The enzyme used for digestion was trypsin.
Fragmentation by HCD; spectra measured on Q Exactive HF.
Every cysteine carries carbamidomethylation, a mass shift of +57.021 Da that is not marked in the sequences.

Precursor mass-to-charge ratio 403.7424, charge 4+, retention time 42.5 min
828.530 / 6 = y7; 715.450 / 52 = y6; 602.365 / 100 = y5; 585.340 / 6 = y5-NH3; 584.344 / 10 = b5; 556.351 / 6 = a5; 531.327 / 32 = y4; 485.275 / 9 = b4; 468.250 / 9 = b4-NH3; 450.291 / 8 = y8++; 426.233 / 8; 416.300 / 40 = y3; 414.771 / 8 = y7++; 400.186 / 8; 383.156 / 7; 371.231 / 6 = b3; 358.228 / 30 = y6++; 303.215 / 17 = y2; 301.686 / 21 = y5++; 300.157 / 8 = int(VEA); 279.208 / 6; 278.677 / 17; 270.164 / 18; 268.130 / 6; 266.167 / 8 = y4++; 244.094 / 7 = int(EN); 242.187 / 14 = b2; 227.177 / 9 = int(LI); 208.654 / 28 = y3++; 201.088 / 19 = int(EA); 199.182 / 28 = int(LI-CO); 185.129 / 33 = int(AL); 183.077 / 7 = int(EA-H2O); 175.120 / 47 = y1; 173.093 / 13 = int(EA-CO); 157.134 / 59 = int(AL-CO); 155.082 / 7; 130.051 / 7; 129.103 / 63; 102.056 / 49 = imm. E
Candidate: LKENVEALIADLKR
Certainty: 0.99
Elemental formula: C71H126N20O22; Calculated mass: 1610.9356 Da; Precursor error: +3.1 ppm; Explained intensity: 82%; Cleavages seen: 12 of 13; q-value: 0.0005; Measured neutral mass: 1610.940 Da; Residues the ladder does not order: L1-K2